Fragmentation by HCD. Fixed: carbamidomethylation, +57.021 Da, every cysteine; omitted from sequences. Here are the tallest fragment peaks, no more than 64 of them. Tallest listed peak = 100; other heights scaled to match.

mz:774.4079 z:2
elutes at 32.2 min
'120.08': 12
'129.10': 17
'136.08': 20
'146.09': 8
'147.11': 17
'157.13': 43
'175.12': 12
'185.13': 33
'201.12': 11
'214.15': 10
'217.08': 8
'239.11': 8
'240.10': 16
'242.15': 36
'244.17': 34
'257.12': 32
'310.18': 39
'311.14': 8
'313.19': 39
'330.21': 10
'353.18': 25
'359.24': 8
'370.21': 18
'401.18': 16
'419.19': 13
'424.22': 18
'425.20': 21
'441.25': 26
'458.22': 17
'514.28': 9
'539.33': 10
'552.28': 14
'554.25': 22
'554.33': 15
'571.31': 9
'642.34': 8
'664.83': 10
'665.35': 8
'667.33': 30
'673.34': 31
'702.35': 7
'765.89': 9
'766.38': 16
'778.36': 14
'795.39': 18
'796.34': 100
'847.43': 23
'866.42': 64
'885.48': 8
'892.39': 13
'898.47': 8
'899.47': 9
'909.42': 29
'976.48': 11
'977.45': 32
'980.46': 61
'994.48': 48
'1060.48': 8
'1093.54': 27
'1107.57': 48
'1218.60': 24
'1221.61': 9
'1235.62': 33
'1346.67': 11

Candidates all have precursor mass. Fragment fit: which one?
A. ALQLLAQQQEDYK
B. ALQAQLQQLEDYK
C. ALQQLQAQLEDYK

ALQQLQAQLEDYK, option C.

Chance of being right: 99%
Matched peaks: y1-H2O+ at 129.10, imm(Y) at 136.08, y1+ at 147.11, a2+ at 157.13, b2+ at 185.13, int. LQ-CO at 214.15, int. LQ at 242.15, int. QQ at 257.12, y2+ at 310.18, b3+ at 313.19, int. LQQ at 370.21, b4-NH3+ at 424.22, y3+ at 425.20, b4+ at 441.25, y4+ at 554.25, b5+ at 554.33, y5+ at 667.33, y11-H2O++ at 673.34, parent-NH3++ at 765.89, y6-NH3+ at 778.36, y6+ at 795.39, y7+ at 866.42, y8-H2O+ at 976.48, y8-NH3+ at 977.45, y8+ at 994.48, y9+ at 1107.57, y10-NH3+ at 1218.60, b11-NH3+ at 1221.61, y10+ at 1235.62, y11-NH3+ at 1346.67